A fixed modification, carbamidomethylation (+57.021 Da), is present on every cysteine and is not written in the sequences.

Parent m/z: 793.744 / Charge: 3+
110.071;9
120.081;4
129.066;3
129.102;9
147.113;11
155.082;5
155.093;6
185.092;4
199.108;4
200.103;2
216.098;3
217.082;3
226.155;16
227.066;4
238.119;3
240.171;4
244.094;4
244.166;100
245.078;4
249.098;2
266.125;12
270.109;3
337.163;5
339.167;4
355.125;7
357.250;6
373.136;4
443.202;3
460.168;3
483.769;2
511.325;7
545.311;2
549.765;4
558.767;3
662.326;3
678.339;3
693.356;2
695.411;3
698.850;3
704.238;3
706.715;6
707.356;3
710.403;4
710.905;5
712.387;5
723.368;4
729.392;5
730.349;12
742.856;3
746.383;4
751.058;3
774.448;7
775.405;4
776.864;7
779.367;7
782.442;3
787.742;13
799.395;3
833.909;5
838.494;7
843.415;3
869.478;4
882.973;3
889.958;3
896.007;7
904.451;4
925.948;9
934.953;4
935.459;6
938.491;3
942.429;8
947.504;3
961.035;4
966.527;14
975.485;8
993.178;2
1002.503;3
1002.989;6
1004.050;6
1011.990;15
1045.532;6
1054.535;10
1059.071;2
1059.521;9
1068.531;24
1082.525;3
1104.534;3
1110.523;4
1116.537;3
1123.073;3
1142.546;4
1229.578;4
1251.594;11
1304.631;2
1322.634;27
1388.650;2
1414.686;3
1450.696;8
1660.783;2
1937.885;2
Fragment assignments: y(1)-H2O = 129.102 | y(1) = 147.113 | internal-PG = 155.082 | internal-PS = 185.092 | internal-QS = 216.098 | a(2) = 217.082 | y(2)-H2O = 226.155 | b(2)-H2O = 227.066 | internal-DQ = 244.094 | y(2) = 244.166 | b(2) = 245.078 | internal-PSPG = 339.167 | b(3)-H2O = 355.125 | y(3) = 357.250 | b(3) = 373.136 | b(4) = 460.168 | y(10)++ = 483.769 | y(5) = 511.325 | b(9)-H2O++ = 549.765 | b(9)++ = 558.767 | y(7) = 695.411 | b(6) = 704.238 | b(12)++ = 707.356 | y(14)++ = 710.403 | y(14)++ isotope = 710.905 | y(20)+++ = 712.387 | y(15)++ = 774.448 | y(8) = 782.442 | precursor-H2O+++ = 787.742 | b(14)++ = 799.395 | b(15)-H2O++ = 833.909 | y(16)++ = 838.494 | y(9) = 869.478 | y(17)++ = 896.007 | b(17)-H2O++ = 925.948 | b(17)++ = 934.953 | b(17)++ isotope = 935.459 | y(10) = 966.527 | b(19)-H2O++ = 1002.989 | y(19)++ = 1004.050 | b(19)++ = 1011.990 | y(20)-H2O++ = 1059.071 | b(20)-H2O++ = 1059.521 | b(20)++ = 1068.531 | b(9) = 1116.537
Match: EDQSEDKKRPSLPSSPSPGLPK
P(correct): 0.99
Modified residues: none
Explained intensity: 58%
Backbone bonds with an ion: 16 of 21
Protein match: Transforming growth factor beta-1-induced transcript 1 protein (TGFB1I1, O43294)
Residues: 127-148
Protein's organism: Homo sapiens

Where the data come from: The origin of the sample is Homo sapiens. Experimental condition: clinical group: histologically normal; time: adult; material: pancreas; extract: basic reversed-phase peptide fractionation; method: basic reversed-phase fractionation, LTQ Orbitrap Elite; fraction: 02. Enzymatic digestion was performed using trypsin. Peptides were fragmented with HCD.